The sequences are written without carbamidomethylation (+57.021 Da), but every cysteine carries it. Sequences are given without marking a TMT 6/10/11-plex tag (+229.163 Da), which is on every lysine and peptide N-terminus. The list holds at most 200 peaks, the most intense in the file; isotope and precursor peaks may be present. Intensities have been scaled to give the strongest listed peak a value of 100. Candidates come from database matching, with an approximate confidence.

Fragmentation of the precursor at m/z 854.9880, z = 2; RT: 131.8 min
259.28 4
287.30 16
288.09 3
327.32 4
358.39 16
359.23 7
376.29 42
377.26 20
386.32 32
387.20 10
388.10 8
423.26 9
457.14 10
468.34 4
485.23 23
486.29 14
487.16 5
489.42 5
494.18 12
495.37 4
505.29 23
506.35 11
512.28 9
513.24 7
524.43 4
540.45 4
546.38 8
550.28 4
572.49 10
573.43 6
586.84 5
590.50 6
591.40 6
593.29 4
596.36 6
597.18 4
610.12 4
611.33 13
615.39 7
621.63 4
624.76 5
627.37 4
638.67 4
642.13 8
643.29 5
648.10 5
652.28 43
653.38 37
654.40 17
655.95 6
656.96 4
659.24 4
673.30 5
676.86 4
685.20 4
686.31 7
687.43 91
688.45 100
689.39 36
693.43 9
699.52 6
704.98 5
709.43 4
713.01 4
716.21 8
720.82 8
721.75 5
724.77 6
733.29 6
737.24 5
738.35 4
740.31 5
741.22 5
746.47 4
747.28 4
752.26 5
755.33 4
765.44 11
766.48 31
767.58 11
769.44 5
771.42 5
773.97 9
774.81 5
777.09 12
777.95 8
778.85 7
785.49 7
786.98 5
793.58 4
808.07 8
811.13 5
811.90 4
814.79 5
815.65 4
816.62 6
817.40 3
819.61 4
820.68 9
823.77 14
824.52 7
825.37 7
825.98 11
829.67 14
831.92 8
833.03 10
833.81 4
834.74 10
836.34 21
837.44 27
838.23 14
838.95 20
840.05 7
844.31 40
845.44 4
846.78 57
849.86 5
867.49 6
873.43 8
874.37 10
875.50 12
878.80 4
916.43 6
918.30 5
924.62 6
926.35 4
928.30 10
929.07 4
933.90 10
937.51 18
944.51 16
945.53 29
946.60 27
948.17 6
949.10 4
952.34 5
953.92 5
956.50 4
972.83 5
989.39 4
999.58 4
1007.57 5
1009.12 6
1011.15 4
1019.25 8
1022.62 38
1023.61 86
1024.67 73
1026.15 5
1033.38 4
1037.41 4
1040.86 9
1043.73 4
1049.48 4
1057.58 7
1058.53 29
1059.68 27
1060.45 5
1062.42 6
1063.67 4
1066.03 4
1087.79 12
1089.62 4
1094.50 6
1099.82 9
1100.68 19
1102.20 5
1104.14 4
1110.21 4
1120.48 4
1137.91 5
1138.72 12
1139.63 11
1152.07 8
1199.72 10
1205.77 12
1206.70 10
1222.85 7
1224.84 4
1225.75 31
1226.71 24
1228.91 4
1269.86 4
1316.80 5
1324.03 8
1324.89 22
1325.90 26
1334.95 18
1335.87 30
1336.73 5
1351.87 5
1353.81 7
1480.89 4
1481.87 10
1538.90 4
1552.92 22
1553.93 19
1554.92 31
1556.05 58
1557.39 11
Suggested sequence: GVVSDWAIFEK, very strong, 99%
Calculated monoisotopic mass: 1707.9602 Da
Mass error: +0.8 ppm
Intensity explained: 16%
Cleavages seen: 10 of 10
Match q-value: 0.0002
Protein: Actin (PAPYR_2208, A0ABQ8UWP3)
Protein positions: 79-89
Species: Paratrimastix pyriformis
Explained peaks: 687.43 [b5], 652.28 [y3], 376.29 [y1], 1022.62 [y6], 386.32 [b2], 485.23 [b3], 505.29 [y2], 287.30 [b1], 944.51 [b7], 765.44 [y4], 387.20 [b2 13C], 572.49 [b4], 873.43 [b6], 1057.58 [b8], 259.28 [a1]

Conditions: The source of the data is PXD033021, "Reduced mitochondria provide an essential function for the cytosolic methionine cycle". The specimen is from Paratrimastix pyriformis. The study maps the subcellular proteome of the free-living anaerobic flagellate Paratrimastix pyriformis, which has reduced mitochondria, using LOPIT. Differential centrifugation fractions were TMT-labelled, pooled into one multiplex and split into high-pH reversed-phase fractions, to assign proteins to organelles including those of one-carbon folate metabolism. Conditions of this sample: material: cells; tmt channels: differential centrifugation subcellular fractions (LOPIT). The proteins were cleaved with trypsin. The mass spectrometer used was Orbitrap Fusion, with CID as the fragmentation method. Low-resolution MS/MS; allow 0.5 m/z on fragment masses.